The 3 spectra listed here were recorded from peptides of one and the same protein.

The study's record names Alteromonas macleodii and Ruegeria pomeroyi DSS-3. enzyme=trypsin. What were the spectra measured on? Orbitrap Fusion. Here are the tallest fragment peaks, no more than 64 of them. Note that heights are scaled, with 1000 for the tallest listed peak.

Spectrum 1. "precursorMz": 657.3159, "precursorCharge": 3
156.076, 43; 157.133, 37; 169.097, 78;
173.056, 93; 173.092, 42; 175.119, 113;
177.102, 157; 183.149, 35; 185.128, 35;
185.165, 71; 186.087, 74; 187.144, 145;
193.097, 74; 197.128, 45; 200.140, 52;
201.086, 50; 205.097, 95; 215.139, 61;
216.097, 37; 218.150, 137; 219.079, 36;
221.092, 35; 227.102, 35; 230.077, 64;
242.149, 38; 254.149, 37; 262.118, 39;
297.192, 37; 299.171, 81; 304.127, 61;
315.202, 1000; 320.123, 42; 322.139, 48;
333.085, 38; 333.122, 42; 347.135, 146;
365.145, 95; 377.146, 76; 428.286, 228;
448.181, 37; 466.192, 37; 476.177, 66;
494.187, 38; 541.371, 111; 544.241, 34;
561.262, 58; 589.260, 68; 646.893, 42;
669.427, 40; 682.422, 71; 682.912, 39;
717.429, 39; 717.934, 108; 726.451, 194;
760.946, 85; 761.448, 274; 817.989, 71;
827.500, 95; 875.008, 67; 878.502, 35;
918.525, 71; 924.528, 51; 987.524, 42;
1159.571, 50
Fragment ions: 315.202: y3 | 428.286: y4 | 726.451: y7 | 177.102: internal GF-CO | 187.144: internal TI-CO | 218.150: y2 | 541.371: y5 | 827.500: y8 | 205.097: internal GF | 173.056: b2 | 299.171: internal GQI | 169.097: internal PA | 377.146: internal GFGD | 193.097: internal GY-CO | 186.087: internal GQ | 589.260: b6-H2O | 476.177: b5-H2O | 230.077: b3 | 215.139: internal TI | 304.127: internal GYT-H2O | 200.140: y2-H2O | 1159.571: y11 | 322.139: internal GYT | 197.128: internal TI-H2O | 320.123: internal FGD | 987.524: y9 | 669.427: y6 | 262.118: internal GFG | 242.149: internal QI | 494.187: b5 | 333.085: internal GDC[Carbamidomethyl] | 466.192: a5 | 297.192: y3-H2O | 221.092: internal GY
Plausible peptides:
* GDGYTIGFGDC[Carbamidomethyl]TGQILPAK (prob. 0.99)

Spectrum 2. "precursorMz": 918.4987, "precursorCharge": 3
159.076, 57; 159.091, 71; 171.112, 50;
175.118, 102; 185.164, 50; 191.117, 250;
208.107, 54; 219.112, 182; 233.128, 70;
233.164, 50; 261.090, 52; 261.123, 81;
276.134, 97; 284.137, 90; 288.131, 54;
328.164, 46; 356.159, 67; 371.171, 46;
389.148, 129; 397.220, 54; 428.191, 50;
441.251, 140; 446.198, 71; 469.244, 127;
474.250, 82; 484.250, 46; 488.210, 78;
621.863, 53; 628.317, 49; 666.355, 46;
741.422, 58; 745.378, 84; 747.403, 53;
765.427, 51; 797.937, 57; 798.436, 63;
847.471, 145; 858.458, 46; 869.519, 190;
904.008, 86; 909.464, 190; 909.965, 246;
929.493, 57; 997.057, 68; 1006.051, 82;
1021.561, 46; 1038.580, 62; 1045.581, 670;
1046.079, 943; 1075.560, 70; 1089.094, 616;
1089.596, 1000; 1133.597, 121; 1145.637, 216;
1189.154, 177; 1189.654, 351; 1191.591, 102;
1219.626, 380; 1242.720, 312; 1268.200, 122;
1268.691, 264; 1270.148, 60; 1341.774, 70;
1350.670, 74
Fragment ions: 1089.596: y20^2 isotope | 1046.079: y19^2 isotope | 1045.581: y19^2 | 1089.094: y20^2 | 1189.654: y22^2 isotope | 191.117: a2 | 1145.637: y21^2 | 219.112: b2 | 1189.154: y22^2 | 847.471: y16^2 | 1133.597: b22-H2O^2 | 175.118: y1 | 276.134: b3 | 904.008: y17^2 | 446.198: b5-H2O | 159.091: imm(W) | 997.057: y18^2 | 798.436: y15^2 isotope | 1038.580: y9 | 797.937: y15^2 | 397.220: internal PWI | 371.171: internal SPW | 1021.561: y9-NH3
Plausible peptides:
* AFGTSISPWIVTAAALEPFRAPTPPR (prob. 0.99)

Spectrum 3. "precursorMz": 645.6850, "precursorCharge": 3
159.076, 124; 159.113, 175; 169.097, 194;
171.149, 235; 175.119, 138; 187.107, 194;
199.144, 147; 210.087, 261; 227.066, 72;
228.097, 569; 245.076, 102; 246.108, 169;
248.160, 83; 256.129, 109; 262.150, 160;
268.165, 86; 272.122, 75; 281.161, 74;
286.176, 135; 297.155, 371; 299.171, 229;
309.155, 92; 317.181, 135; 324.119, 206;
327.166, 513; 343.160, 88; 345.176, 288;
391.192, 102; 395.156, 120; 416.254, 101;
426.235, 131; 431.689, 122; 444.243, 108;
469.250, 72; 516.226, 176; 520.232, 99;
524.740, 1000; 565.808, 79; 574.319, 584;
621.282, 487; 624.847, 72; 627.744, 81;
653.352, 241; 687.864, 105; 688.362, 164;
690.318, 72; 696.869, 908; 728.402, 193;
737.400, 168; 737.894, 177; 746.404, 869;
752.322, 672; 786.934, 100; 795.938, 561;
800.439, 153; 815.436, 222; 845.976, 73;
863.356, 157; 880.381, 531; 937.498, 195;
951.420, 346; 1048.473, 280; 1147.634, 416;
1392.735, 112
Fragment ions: 696.869: y13^2 | 746.404: y14^2 | 574.319: y10^2 | 228.097: b3-H2O | 795.938: y15^2 | 327.166: b4-H2O | 1147.634: y10 | 345.176: b4 | 653.352: y12^2 | 171.149: internal VV-CO | 937.498: y8 | 187.107: internal SV | 169.097: internal SV-H2O | 737.894: y14-NH3^2 | 159.113: internal SV-CO | 246.108: b3 | 737.400: y14-H2O^2 | 688.362: y13-NH3^2 | 800.439: y7 | 199.144: internal VV | 317.181: a4 | 286.176: internal SVV | 426.235: b5-H2O | 159.076: b2 | 1392.735: y13 | 256.129: internal GTP | 444.243: b5 | 687.864: y13-H2O^2 | 786.934: y15-H2O^2 | 343.160: internal SGTP | 268.165: internal SVV-H2O | 248.160: y2 | 565.808: y10-NH3^2 | 469.250: y8^2 | 624.847: y11^2
Plausible peptides:
* ASSVVVSGTPIHRPNGQTK (prob. 0.99)

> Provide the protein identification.
fumarylacetoacetase (hmgB, Q5LVL5, Ruegeria pomeroyi).

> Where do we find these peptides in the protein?
ASSVVVSGTPIHRPNGQTK (161-179), AFGTSISPWIVTAAALEPFRAPTPPR (252-277), GDGYTIGFGDCTGQILPAK (396-414).

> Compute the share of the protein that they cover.
64 of the 417 residues, or 15%.